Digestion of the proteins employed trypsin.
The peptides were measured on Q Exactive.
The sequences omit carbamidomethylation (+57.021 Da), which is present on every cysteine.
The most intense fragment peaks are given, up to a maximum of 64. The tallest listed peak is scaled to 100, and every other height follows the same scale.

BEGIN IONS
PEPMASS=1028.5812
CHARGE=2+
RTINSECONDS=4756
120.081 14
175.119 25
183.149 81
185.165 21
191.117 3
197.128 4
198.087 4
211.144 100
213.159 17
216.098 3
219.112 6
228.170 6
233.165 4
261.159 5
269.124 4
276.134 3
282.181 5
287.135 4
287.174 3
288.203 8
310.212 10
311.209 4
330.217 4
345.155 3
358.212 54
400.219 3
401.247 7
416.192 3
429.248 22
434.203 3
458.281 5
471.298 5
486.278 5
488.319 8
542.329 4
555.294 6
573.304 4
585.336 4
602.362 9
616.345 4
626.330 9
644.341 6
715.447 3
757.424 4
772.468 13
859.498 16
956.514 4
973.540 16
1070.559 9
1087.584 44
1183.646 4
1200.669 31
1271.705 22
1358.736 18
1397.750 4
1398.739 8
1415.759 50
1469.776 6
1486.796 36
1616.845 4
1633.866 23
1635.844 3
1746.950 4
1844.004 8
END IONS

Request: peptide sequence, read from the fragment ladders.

Precursor at m/z 1028.5812 and 2+, hence neutral mass 2055.148 Da.

Take water plus a proton (19.018) as the start and read the y series from the C-terminus:
y1 175.119: +156.101 = R
y2 288.203: +113.084 = L/I
y4 488.319: +200.116 = a mass that would fit L/I + S, or T + V
y5 602.362: +114.043 = N
y6 715.447: +113.085 = L/I
y7 772.468: +57.021 = G
y8 859.498: +87.030 = S
y9 973.540: +114.042 = N
y10 1087.584: +114.044 = N
y11 1200.669: +113.085 = L/I
y12 1271.705: +71.036 = A
y13 1358.736: +87.031 = S
y14 1415.759: +57.023 = G
y15 1486.796: +71.037 = A
y16 1633.866: +147.070 = F
y17 1746.950: +113.084 = L/I
y18 1844.004: +97.054 = P
From the end of the y ladder to the whole peptide (MH+): 212.15 = a mass that would fit L/I + V

In the b series, reading runs from the N-terminus and begins at a proton (1.007):
b2 213.159: +212.152 = a mass that would fit L/I + V
b3 310.212: +97.053 = P

What the steps support is [212.152]PLFAGSALNNSGLN[200.116]LR; they leave the rest open. L stands for leucine or isoleucine, which have the same mass.

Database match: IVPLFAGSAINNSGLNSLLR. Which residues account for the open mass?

212.152 = IV (calculated 212.152)
200.116 = SL (calculated 200.116)
The peptide's calculated mass is 2055.148 Da.

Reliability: very strong, 99%
Peaks accounted for:
| m/z | ion |
|---|---|
| 120.081 | imm(F) |
| 175.119 | y1 |
| 183.149 | int(PL-CO) |
| 185.165 | a2 |
| 191.117 | int(FA-CO) |
| 197.128 | int(VP) |
| 198.087 | int(AGS-H2O) |
| 211.144 | int(PL) |
| 213.159 | b2 |
| 216.098 | int(AGS) |
| 219.112 | int(FA) |
| 233.165 | int(LF-CO) |
| 261.159 | int(LF) |
| 276.134 | int(FAG) |
| 287.135 | int(AGSA) |
| 288.203 | y2 |
| 310.212 | b3 |
| 358.212 | int(PLF) |
| 429.248 | int(PLFA) |
| 488.319 | y4 |
| 573.304 | int(PLFAGS) |
| 585.336 | y5-NH3 |
| 602.362 | y5 |
| 715.447 | y6 |
| 772.468 | y7 |
| 859.498 | y8 |
| 956.514 | y9-NH3 |
| 973.540 | y9 |
| 1070.559 | y10-NH3 |
| 1087.584 | y10 |
| 1183.646 | y11-NH3 |
| 1200.669 | y11 |
| 1271.705 | y12 |
| 1358.736 | y13 |
| 1397.750 | y14-H2O |
| 1398.739 | y14-NH3 |
| 1415.759 | y14 |
| 1469.776 | y15-NH3 |
| 1486.796 | y15 |
| 1616.845 | y16-NH3 |
| 1633.866 | y16 |
| 1746.950 | y17 |
| 1844.004 | y18 |